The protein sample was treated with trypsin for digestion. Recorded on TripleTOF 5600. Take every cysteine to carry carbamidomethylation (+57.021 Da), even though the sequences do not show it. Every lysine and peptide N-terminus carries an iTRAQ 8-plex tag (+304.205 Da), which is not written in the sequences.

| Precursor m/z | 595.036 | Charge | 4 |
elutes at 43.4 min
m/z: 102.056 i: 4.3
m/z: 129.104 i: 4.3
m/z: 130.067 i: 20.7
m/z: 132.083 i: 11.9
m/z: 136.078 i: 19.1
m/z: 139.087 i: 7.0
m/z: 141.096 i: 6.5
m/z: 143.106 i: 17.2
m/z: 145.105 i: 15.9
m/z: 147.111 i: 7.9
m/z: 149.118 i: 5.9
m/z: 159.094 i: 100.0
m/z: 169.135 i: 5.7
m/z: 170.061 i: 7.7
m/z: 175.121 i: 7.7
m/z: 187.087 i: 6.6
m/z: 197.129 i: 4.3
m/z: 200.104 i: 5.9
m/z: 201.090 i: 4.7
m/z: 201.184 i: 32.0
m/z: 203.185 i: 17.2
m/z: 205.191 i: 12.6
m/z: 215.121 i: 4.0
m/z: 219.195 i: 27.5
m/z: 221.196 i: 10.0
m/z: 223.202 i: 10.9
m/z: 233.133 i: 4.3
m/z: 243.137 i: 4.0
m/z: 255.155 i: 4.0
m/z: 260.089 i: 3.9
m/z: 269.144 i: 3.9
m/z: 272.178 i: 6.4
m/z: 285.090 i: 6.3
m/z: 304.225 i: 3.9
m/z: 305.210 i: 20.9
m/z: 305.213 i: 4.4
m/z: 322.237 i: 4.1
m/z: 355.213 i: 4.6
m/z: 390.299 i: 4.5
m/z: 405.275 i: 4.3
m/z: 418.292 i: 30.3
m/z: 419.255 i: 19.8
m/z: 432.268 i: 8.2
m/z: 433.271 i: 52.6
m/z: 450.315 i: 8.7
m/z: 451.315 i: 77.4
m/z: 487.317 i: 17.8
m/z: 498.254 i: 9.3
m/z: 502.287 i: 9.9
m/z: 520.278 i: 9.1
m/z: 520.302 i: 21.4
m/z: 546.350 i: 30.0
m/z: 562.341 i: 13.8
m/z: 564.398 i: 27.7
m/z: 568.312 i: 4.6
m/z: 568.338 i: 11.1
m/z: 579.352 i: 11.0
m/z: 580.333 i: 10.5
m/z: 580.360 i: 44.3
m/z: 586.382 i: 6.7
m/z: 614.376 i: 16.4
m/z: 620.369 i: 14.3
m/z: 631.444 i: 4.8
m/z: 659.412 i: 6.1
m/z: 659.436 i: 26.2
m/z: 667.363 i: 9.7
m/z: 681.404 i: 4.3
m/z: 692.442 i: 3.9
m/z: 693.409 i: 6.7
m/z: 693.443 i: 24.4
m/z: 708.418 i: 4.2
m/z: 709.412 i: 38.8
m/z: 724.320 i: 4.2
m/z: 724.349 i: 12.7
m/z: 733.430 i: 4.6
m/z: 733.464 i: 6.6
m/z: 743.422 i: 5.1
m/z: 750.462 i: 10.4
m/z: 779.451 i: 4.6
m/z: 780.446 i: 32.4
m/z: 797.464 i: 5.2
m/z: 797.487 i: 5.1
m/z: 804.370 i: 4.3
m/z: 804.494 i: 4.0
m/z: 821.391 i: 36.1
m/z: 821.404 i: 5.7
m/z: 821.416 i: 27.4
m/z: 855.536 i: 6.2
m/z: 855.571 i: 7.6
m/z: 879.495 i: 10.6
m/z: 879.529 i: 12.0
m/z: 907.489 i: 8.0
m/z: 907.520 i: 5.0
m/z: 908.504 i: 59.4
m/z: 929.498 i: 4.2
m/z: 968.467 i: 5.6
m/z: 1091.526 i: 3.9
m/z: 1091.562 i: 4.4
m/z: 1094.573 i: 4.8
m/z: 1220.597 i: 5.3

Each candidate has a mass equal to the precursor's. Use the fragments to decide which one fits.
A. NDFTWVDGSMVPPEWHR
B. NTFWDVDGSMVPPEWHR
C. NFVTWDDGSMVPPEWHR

B, peptide NTFWDVDGSMVPPEWHR. Matching b and y ions: 6 for A, 8 for B and 5 for C.

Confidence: 98%
Assigned peaks:
102.056,imm(E)
159.094,imm(W)
175.121,y1
305.210,tag ion
419.255,b1
498.254,y3
502.287,b2-H2O
520.302,b2
667.363,b3
724.349,y5
804.370,y6-NH3
821.404,y6
968.467,b5